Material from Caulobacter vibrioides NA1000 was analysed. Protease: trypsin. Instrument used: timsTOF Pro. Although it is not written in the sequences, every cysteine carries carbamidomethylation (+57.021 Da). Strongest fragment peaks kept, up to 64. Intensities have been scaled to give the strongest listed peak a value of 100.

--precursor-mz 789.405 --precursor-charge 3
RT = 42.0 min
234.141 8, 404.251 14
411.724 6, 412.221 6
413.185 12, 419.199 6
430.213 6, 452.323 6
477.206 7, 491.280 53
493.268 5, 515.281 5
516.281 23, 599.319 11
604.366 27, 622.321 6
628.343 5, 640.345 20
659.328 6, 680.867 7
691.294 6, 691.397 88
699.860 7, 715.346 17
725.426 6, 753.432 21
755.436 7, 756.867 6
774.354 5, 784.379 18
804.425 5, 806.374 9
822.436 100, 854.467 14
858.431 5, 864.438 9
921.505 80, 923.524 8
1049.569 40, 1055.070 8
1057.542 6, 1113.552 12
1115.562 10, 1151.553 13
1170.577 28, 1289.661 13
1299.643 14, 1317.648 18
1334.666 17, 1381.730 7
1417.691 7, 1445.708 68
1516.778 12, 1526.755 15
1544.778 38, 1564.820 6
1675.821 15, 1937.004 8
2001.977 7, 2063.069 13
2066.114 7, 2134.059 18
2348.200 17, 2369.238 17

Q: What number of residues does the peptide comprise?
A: The peptide has 22 residues.

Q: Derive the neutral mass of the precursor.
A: 2365.193 Da, the result of (m/z minus 1.00728) times 3.

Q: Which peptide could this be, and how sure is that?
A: WDKPILTDSGGFQVMSLSGISK
Match confidence: 0.99
Close rivals: nothing close

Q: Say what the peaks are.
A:
y2: 234.141
y4: 404.251
y8²⁺: 411.724
b3-NH3: 413.185
b3: 430.213
internal KPIL: 452.323
y5: 491.280
y10-H2O²⁺: 516.281
y6: 604.366
b5: 640.345
b12²⁺: 659.328
y7: 691.397
b6: 753.432
y15²⁺: 756.867
y8-H2O: 804.425
y8: 822.436
b7: 854.467
y9: 921.505
y10: 1049.569
b10: 1113.552
b11: 1170.577
a12: 1289.661
b12-H2O: 1299.643
b12: 1317.648
b13: 1445.708
a14: 1516.778
b14-H2O: 1526.755
b14: 1544.778
b15: 1675.821
y19: 1937.004
b19-H2O: 2001.977

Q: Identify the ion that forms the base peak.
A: mz=822.436; ion=y8; description=the last 8 residues (MSLSGISK), charge 1+

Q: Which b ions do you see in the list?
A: b3, b5, b6, b7, b10, b11, b12, b13, b14 and b15.

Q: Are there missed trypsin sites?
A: Count: 0.